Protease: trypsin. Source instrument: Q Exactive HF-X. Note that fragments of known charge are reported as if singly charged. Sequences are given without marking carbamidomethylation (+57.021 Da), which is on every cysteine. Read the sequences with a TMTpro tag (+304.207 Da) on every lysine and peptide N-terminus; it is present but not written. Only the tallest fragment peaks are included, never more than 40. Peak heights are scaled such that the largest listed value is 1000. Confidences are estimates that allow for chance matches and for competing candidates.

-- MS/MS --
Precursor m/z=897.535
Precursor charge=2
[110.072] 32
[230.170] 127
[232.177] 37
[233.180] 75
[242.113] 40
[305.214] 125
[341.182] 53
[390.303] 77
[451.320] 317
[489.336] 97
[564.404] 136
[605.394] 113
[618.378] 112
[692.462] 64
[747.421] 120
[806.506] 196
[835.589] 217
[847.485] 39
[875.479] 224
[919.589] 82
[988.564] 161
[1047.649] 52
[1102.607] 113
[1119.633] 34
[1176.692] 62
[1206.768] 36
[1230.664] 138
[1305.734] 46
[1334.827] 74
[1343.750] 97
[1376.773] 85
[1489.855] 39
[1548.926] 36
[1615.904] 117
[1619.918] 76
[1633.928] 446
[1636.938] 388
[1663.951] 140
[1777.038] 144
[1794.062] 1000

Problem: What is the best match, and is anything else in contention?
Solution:
#1 LAEEQINQLK (99%)

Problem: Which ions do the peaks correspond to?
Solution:
* 305.214 = cleaved tag
* 390.303 = a1
* 451.320 = y1
* 489.336 = b2
* 564.404 = y2
* 618.378 = b3
* 692.462 = y3
* 747.421 = b4
* 806.506 = y4
* 847.485 = a5
* 875.479 = b5
* 919.589 = y5
* 988.564 = b6
* 1047.649 = y6
* 1102.607 = b7
* 1176.692 = y7
* 1230.664 = b8
* 1305.734 = y8
* 1343.750 = b9
* 1376.773 = y9
* 1794.062 = precursor